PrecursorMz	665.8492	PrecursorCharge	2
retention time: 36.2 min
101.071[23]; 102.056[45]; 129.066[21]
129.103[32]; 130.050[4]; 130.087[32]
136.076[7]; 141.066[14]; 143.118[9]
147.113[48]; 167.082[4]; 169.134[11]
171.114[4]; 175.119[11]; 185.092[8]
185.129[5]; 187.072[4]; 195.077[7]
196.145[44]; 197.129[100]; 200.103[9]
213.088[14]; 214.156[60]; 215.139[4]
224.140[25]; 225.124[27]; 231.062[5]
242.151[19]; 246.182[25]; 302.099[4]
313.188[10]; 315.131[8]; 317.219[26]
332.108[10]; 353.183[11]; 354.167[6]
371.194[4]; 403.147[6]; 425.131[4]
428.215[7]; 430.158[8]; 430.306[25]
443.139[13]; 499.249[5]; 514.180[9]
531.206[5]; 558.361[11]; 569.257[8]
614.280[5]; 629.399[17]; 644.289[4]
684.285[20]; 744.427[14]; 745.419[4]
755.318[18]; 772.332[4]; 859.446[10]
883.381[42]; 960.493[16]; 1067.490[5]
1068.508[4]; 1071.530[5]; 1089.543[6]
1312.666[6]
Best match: QLETDDAQLAVK
Confidence in the match: near certain, 99%
Elemental formula: C56H95N15O22
Intensity explained: 68%
Cleavages seen: 10 of 11
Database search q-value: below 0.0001
Order not shown by the fragments: Q1-L2
Peak assignments: {"a1": 101.071, "immonium E": 102.056, "y1-H2O": 129.103, "y1-NH3": 130.087, "internal-AV-CO": 143.118, "y1": 147.113, "internal-AV": 171.114, "internal-LA": 185.129, "internal-DA": 187.072, "internal-AQ": 200.103, "a2": 214.156, "b2-H2O": 224.140, "b2-NH3": 225.124, "internal-DD": 231.062, "b2": 242.151, "y2": 246.182, "internal-DDA": 302.099, "internal-AQL": 313.188, "internal-DAQ": 315.131, "y3": 317.219, "internal-TDD": 332.108, "b3-H2O": 353.183, "b3-NH3": 354.167, "b3": 371.194, "internal-TDDA": 403.147, "internal-DAQL": 428.215, "internal-DDAQ": 430.158, "y4": 430.306, "y5": 558.361, "b5-H2O": 569.257, "y6": 629.399, "b6-H2O": 684.285, "y7": 744.427, "b7-H2O": 755.318, "y8": 859.446, "b8-H2O": 883.381, "y9": 960.493, "b10-H2O": 1067.490, "y10-H2O": 1071.530, "y10": 1089.543}

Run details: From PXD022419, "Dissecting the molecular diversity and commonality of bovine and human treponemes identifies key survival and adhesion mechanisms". The sample: material: cell pellet. The digestion used trypsin. Which instrument? Q Exactive.